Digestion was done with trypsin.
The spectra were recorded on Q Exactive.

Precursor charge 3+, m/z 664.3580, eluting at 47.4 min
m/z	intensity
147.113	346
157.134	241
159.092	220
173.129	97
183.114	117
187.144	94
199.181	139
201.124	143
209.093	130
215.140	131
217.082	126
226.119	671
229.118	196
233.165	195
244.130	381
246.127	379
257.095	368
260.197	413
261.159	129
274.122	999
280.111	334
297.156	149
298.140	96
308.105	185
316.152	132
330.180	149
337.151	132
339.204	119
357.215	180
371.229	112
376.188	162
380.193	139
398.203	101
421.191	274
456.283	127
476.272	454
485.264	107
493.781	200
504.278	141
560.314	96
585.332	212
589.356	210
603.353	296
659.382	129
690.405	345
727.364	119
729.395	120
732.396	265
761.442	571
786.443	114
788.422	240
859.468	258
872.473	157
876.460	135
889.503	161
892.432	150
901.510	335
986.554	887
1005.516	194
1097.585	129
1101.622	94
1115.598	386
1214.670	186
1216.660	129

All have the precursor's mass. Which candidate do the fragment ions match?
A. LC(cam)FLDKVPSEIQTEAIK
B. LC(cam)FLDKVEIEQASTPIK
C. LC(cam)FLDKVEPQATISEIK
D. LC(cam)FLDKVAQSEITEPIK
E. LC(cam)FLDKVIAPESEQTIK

Pick C, LC(cam)FLDKVEPQATISEIK. The matched b and y ions number 9 for A, 12 for B, 17 for C, 9 for D and 9 for E.

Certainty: firm
Peak labels:
147.113: y1
260.197: y2
476.272: y4
589.356: y5
690.405: y6
761.442: y7
889.503: y8
986.554: y9
493.781: y9²⁺
1115.598: y10
1214.670: y11
729.395: y13²⁺
859.468: y15²⁺
274.122: b2
421.191: b3
876.460: b7
1005.516: b8
371.229: y3-H2O
872.473: y8-NH3
485.264: y9-NH3²⁺
1097.585: y10-H2O
380.193: b6-H2O²⁺
246.127: a2
173.129: int. IS-CO
183.114: int. IS-H2O
187.144: int. TI-CO
201.124: int. IS
215.140: int. TI
217.082: int. SE
226.119: int. PQ
229.118: int. LD
233.165: int. FL-CO
244.130: int. DK
261.159: int. FL
280.111: int. C(cam)F-CO
297.156: int. PQA
308.105: int. C(cam)F
357.215: int. LDK
376.188: int. FLD
398.203: int. PQAT
456.283: int. LDKV